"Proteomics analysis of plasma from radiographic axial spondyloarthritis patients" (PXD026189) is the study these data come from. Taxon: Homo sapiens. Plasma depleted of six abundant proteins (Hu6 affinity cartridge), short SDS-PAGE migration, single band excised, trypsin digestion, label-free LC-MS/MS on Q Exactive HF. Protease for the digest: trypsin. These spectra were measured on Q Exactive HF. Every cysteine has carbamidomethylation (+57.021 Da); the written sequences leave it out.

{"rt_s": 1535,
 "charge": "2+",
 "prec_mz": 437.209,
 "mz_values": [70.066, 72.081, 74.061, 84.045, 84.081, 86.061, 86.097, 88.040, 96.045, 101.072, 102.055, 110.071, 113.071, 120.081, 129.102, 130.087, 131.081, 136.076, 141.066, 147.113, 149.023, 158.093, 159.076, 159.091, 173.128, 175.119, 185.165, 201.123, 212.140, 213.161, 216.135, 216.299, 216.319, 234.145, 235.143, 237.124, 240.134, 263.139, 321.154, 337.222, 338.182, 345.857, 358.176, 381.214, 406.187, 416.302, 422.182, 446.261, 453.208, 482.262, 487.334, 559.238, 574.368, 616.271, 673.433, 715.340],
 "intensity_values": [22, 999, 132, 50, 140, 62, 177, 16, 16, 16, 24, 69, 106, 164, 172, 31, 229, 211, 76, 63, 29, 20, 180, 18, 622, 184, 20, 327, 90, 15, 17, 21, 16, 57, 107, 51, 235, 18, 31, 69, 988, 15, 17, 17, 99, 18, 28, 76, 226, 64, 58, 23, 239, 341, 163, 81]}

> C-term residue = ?
Arginine (R).

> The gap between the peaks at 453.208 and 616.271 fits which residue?
The distance between the peaks is 163.063, which fits the residue mass of tyrosine (Y), 163.063.

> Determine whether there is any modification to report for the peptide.
Yes, the following: deamidation on N5.

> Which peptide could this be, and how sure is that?
GTVYN[Deamidated]YR
Estimated probability: 99%

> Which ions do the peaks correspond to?
72.081 (Imm-V), 74.061 (Imm-T), 131.081 (a2), 136.076 (Imm-Y), 141.066 (b2-H2O), 158.093 (y1-NH3), 159.076 (b2), 173.128 (internal-TV-CO), 175.119 (y1), 201.123 (internal-TV), 235.143 (internal-VY-CO), 240.134 (b3-H2O), 263.139 (internal-VY), 321.154 (y2-NH3), 338.182 (y2), 358.176 (y5++), 453.208 (y3), 616.271 (y4), 715.340 (y5)

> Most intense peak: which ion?
Ion Imm-V is the peak at m/z 72.081: the immonium ion of valine.